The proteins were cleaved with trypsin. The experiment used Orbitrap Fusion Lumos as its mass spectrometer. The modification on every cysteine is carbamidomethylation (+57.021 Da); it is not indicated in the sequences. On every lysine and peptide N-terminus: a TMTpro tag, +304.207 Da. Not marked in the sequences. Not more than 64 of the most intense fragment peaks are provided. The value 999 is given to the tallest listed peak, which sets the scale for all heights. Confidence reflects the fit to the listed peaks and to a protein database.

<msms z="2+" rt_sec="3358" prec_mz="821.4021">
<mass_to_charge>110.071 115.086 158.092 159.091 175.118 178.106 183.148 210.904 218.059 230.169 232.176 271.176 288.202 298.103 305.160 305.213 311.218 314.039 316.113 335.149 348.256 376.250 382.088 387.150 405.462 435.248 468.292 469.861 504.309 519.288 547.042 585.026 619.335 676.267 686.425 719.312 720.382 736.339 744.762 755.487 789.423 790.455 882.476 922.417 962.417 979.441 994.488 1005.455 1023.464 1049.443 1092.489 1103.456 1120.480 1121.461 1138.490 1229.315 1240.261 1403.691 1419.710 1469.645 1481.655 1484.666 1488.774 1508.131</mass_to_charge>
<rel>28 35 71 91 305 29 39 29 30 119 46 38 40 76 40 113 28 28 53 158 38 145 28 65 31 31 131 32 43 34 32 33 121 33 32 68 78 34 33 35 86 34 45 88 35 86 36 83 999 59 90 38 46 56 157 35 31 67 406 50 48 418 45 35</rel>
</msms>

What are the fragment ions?
y1 175.12, y2 288.20, y5 519.29, y7 736.34, y8 922.42, y9 1023.46, y10 1138.49, b1 376.25, b2 504.31, b3 619.34, b4 720.38, y1-NH3 158.09, y2-NH3 271.18, y7-NH3 719.31, y9-H2O 1005.46, y10-H2O 1120.48, y10-NH3 1121.46, a1 348.26, internal GC 218.06, imm W 159.09, whole tag 305.21

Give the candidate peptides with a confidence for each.
AQN[Deamidated]TWGCGSSLR (high)